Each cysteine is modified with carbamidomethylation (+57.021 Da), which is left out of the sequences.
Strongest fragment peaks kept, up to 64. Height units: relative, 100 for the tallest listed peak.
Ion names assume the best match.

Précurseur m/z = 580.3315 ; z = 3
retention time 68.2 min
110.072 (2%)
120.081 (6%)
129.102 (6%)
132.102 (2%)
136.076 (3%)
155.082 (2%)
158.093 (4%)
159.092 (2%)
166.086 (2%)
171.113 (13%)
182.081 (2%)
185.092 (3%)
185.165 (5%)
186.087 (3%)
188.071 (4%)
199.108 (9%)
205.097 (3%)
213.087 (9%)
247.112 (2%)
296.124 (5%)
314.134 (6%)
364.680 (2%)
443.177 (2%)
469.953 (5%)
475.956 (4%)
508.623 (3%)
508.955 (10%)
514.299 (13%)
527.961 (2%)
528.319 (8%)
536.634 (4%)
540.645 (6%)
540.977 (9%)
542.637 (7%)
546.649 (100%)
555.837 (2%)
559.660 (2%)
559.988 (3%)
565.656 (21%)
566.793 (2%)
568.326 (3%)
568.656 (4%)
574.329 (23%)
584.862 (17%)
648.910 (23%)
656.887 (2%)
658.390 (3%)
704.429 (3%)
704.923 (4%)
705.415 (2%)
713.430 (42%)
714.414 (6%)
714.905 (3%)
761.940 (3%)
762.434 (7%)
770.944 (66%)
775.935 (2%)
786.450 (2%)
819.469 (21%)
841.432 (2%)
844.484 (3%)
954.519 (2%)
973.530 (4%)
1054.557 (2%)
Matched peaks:
- 132.102: y1 +L
- 658.390: y5
- 786.450: y6 +Q
- 528.319: y8(2+) +RL
- 584.862: y9(2+) +L
- 648.910: y10(2+) +K
- 713.430: y11(2+) +E
- 475.956: y11(3+)
- 770.944: y12(2+) +D
- 514.299: y12(3+)
- 819.469: y13(2+) +P
- 546.649: y13(3+)
- 199.108: b2 +TP
- 314.134: b3 +D
- 443.177: b4 +E
- 704.429: y11-18(2+)
- 704.923: y11-17(2+)
- 761.940: y12-18(2+)
- 762.434: y12-17(2+)
- 296.124: b3-18
- 171.113: a2
- 574.329: precursor-18(3+)
- 185.092: int(PD-28)
- 213.087: int(PD)
Call: TPDEKLRLQQLREL
ID confidence: 0.99
Modifications: none
Molecular formula: C75H131N23O24
Monoisotopic mass: 1737.9737 Da
Share of listed intensity explained: 71%
Protein match: NADH dehydrogenase [ubiquinone] 1 beta subcomplex subunit 6 (NDUFB6, O95139)
Protein's organism: Homo sapiens
Measured neutral mass: 1737.973 Da

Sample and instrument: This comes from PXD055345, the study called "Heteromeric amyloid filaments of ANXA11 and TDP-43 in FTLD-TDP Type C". Sample source (organism): Homo sapiens. Experimental condition: material: prefrontal cortex, sarkosyl-insoluble filament extract; clinical group: FTLD-TDP type C; extract: sarkosyl-insoluble, chymotrypsin digest; fraction: 3. Digestion enzyme: chymotrypsin. MS instrument: Q Exactive Plus | fragmentation: HCD.